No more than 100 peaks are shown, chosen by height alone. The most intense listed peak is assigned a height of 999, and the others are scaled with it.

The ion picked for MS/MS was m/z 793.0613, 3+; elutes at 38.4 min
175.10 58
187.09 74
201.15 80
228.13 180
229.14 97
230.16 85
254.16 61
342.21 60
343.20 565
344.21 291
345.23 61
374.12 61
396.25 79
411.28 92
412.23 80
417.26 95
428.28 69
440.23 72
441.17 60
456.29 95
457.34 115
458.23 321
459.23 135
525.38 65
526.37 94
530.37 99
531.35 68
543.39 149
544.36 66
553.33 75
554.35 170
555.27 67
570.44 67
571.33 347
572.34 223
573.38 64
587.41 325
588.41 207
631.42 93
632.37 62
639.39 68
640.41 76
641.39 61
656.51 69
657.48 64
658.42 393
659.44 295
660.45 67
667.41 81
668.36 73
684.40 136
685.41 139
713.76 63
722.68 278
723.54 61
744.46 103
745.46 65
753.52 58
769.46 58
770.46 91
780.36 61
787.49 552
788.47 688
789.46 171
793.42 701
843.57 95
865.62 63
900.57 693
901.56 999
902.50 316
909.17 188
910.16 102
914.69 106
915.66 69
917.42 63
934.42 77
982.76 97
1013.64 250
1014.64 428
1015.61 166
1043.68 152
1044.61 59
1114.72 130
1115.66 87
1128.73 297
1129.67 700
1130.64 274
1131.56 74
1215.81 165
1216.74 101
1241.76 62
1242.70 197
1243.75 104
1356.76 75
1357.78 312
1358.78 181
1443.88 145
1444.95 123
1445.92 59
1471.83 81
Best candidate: EGINFSN(+0.98)GNPMTAEAVIENLKK
Estimated confidence: likely
Not ruled out: EGINFSNGN(+0.98)PMTAEAVIENLKK [long shot]
Too few site-determining ions to place the modification firmly.
Ion assignments, taking the likeliest candidate:
- precursor-H2O^3+, 787.49
- y8^2+, 458.23
- y13^2+, 722.68
- y17^2+, 909.17
- y11, 1215.81
- y9, 1043.68
- b5-H2O, 543.39
- y13, 1443.88
- y10, 1114.72
- y13 isotope, 1444.95
- y8, 914.69
- y6, 744.46
- y11 isotope, 1216.74
- y18^2+, 982.76
- y7, 843.57
- y5, 631.42
- y14-H2O^2+, 770.46
- y10 isotope, 1115.66
- b4-H2O, 396.25
- b9, 934.42
- b2, 187.09
- y8 isotope, 915.66
- b5-H2O isotope, 544.36
- y6 isotope, 745.46
- b9-NH3, 917.42
- y9 isotope, 1044.61

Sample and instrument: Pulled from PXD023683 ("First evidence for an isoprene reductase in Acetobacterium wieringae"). Experimental condition: organism: enrichment culture (Acetobacterium wieringae and Comamonas sp.); material: cells; medium: H2/bicarbonate minimal medium; treatment: no isoprene; time: 10 days. For digestion, trypsin was used. MS/MS on Orbitrap Fusion Lumos, fragmentation by HCD. Low-resolution MS/MS; allow 0.5 m/z on fragment masses.